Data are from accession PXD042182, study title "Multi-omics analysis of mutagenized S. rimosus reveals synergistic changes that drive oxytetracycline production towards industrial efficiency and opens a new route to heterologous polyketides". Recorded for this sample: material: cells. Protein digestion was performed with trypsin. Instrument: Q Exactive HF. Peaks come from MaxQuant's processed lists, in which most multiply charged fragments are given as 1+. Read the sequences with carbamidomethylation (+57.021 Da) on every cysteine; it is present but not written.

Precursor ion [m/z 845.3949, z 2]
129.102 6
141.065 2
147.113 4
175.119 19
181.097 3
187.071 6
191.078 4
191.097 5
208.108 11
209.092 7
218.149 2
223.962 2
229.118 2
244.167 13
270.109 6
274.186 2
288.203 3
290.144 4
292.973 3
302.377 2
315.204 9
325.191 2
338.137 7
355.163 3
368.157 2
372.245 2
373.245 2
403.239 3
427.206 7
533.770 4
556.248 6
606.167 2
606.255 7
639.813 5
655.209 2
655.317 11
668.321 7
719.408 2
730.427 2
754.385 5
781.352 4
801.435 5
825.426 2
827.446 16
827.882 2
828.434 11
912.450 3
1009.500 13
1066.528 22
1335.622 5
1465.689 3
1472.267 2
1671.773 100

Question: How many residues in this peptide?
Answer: It contains 16 residues.

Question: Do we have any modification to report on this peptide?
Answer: No, none to report.

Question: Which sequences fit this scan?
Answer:
1. QPEGPDGPSAVVEHDR [99%]

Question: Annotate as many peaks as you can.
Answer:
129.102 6 unassigned
141.065 2 unassigned
147.113 4 unassigned
175.119 19 y1
181.097 3 unassigned
187.071 6 unassigned
191.078 4 unassigned
191.097 5 unassigned
208.108 11 b2-H2O
209.092 7 b2-NH3
218.149 2 unassigned
223.962 2 unassigned
229.118 2 unassigned
244.167 13 unassigned
270.109 6 int. GPD
274.186 2 unassigned
288.203 3 unassigned
290.144 4 y2
292.973 3 unassigned
302.377 2 unassigned
315.204 9 unassigned
325.191 2 unassigned
338.137 7 b3-NH3
355.163 3 b3
368.157 2 unassigned
372.245 2 unassigned
373.245 2 unassigned
403.239 3 unassigned
427.206 7 y3
533.770 4 y10(2+)
556.248 6 y4
606.167 2 unassigned
606.255 7 b6-H2O
639.813 5 y12(2+)
655.209 2 unassigned
655.317 11 y5
668.321 7 y13(2+)
719.408 2 unassigned
730.427 2 unassigned
754.385 5 y6
781.352 4 y15(2+)
801.435 5 unassigned
825.426 2 y7
827.446 16 unassigned
827.882 2 unassigned
828.434 11 unassigned
912.450 3 y8
1009.500 13 y9
1066.528 22 y10
1335.622 5 y13
1465.689 3 unassigned
1472.267 2 unassigned
1671.773 100 unassigned